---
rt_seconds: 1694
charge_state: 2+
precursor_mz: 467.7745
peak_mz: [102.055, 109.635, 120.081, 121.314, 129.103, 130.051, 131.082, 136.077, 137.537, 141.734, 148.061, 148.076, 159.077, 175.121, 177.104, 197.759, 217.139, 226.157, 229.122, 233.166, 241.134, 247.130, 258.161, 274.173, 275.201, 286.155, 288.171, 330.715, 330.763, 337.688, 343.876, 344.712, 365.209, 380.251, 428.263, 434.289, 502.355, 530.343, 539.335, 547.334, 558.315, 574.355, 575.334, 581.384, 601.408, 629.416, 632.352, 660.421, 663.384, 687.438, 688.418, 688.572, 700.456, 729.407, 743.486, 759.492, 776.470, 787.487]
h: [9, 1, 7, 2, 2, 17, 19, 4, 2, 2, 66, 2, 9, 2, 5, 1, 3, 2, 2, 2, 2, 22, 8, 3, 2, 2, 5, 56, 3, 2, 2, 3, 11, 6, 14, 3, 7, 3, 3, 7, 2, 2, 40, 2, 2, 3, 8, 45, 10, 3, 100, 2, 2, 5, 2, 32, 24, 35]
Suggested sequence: SAIRFIVE
Est. probability: 0.99
PTMs: none; Elemental formula: C43H71N11O12; Monoisotopic mass: 933.5284 Da; Share of listed intensity explained: 73%; Backbone bonds with an ion: 6 of 7; Precursor neutral mass: 933.534 Da; Order taken from the database: S1-A2
Assignments: 148.061 = y1; 247.130 = y2; 663.384 = y5; 776.470 = y6; 159.077 = b2; 428.263 = b4; 575.334 = b5; 288.171 = b5^2; 688.418 = b6; 344.712 = b6^2; 787.487 = b7; 130.051 = y1-H2O; 229.122 = y2-H2O; 131.082 = a2; 547.334 = a5; 660.421 = a6; 759.492 = a7; 102.055 = E immonium; 120.081 = F immonium

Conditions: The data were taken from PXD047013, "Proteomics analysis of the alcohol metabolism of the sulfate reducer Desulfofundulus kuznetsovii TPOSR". Taxon: Desulfofundulus sp. TPOSR. Sample details: strain: TPOSR (DSM 110707); genome: GCF_011393055.1; material: cells; treatment: methanol (20 mM) as electron donor; time: mid-exponential phase. The proteins were cleaved with trypsin. The mass spectrometer used was Orbitrap Exploris 480, with HCD as the fragmentation method.